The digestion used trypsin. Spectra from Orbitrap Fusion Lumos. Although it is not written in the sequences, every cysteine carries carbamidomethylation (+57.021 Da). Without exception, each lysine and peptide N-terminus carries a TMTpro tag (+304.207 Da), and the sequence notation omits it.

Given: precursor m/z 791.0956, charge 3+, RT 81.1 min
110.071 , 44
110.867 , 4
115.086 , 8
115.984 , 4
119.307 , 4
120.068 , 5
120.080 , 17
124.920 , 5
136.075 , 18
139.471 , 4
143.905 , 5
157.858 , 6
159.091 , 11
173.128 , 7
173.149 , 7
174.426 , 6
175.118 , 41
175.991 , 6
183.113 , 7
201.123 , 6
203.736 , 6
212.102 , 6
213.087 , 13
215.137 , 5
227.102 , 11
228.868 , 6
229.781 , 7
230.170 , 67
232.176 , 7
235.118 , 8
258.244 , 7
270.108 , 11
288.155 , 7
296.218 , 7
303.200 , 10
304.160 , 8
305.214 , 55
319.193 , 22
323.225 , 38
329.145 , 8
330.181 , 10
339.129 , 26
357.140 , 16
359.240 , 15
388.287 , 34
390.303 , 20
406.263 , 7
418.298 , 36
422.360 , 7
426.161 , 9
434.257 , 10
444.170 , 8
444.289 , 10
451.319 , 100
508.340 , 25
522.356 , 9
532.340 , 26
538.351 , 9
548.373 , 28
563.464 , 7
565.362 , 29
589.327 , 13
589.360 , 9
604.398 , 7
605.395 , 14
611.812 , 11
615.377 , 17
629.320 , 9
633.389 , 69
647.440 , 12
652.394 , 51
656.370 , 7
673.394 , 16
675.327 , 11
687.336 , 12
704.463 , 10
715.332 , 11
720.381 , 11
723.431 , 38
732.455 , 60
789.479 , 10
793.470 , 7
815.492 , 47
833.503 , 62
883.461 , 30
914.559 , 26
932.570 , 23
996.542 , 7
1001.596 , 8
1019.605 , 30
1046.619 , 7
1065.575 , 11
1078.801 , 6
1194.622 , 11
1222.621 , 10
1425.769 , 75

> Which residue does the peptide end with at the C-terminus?
Lysine [K].

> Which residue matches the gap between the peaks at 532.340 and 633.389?
For a gap of 101.049, the match is threonine (T), with residue mass 101.048.

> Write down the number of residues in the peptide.
18 residues.

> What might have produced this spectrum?
LNTVTVSPDGSLCASGGK
Conf.: 0.99

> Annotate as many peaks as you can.
internal TV-CO at 173.128; internal TV-H2O at 183.113; internal TV at 201.123; internal PD at 213.087; internal PDG at 270.108; internal TVS at 288.155; cleaved tag at 305.214; internal SPDG at 357.140; a1+ at 390.303; b1+ at 418.298; y1+ at 451.319; y2+ at 508.340; b2+ at 532.340; y3+ at 565.362; a3+ at 605.395; b3-H2O+ at 615.377; b3+ at 633.389; y4+ at 652.394; a4+ at 704.463; y5+ at 723.431; b4+ at 732.455; b5-H2O+ at 815.492; b5+ at 833.503; y6+ at 883.461; b6-H2O+ at 914.559; b6+ at 932.570; y7+ at 996.542; b7-H2O+ at 1001.596; b7+ at 1019.605; y8-H2O+ at 1065.575